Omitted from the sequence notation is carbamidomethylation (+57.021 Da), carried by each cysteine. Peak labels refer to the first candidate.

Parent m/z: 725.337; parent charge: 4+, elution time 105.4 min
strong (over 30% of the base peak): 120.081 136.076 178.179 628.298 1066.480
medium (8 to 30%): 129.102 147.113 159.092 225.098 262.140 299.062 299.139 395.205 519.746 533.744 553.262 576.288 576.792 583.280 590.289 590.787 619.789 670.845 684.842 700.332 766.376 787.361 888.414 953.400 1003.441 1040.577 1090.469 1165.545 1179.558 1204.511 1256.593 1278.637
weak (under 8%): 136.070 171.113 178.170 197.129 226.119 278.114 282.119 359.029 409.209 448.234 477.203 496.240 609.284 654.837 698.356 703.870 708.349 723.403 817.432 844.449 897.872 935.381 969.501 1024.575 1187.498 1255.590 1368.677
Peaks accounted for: 147.113 y1+ +K, 262.140 y2+ +D, 409.209 y3+ +F, 496.240 y4+ +S, 553.262 y5+ +G, 700.332 y6+ +F, 787.361 y7+ +S, 888.414 y8+ +T, 1003.441 y9+ +D, 1090.469 y10+ +S, 1204.511 y11+ +N, 225.098 b2+ +SH, 282.119 b3+ +G, 395.205 b4+ +L, 969.501 b9+, 1255.590 b12+ +NDG, 628.298 b12++, 1368.677 b13+ +I, 684.842 b13++, 766.376 b14++ +Y, 129.102 y1-H2O+, 1187.498 y11-NH3+, 590.787 b11-H2O++, 619.789 b12-NH3++, 171.113 int(GL), 278.114 int(YN), 120.081 immonium F, 136.076 immonium Y, 1256.593 b12+ 13C
Peptide: SHGLKPMAFNDGIYYNSDTSFGSFDK (almost certain)
Calculated mass: 2897.2967 Da; Share of listed intensity explained: 53%; Bonds covered: 18 of 25; Measured neutral mass: 2897.319 Da; Residues the ladder does not order: S1-H2, K5-F9, N10-G12

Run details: The digestion used trypsin. For these measurements the instrument was Orbitrap Fusion Lumos and fragmentation was done by HCD.